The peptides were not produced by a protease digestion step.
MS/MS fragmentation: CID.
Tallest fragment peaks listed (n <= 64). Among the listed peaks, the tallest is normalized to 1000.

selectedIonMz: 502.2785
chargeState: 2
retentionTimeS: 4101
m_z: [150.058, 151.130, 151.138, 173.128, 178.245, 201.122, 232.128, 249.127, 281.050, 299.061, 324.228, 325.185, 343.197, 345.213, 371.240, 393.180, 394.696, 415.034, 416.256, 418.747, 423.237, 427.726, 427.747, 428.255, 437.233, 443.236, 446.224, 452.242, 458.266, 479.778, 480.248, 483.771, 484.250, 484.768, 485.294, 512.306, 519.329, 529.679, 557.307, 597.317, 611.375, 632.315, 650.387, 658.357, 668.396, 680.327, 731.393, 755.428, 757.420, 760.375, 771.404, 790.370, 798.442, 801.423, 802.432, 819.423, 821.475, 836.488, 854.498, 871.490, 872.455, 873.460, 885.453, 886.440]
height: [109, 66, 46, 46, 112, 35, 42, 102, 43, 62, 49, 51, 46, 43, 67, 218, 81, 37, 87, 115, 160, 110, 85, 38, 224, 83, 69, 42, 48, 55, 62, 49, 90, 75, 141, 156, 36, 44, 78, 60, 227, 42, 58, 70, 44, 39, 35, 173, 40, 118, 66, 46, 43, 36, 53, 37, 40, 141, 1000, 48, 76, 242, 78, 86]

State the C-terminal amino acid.
Methionine (M)

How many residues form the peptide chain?
Peptide length = 10 residues.

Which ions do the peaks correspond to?
y1 (150.058) | y2 (249.127) | y4 (393.180) | y7 (680.327) | b3 (324.228) | b5 (512.306) | b6 (611.375) | b7 (668.396) | b8 (755.428) | b9 (854.498) | y9-H2O (872.455) | b7-H2O (650.387) | b9-H2O (836.488) | VGSV internal (343.197)

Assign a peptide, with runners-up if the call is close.
LPLSTVGSVM
Chance of being right: 99%
Could also be: n/a

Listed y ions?
y1, y2, y4 and y7.

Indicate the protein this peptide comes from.
AP-1 complex subunit beta-1 (AP1B1, Q10567), residues 795 to 804.

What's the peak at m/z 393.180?
m/z 393.180 corresponds to y4, i.e. the last 4 residues (GSVM), charge 1+.

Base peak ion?
The signal at m/z 854.498 is annotated b9: the first 9 residues (LPLSTVGSV), charge 1+.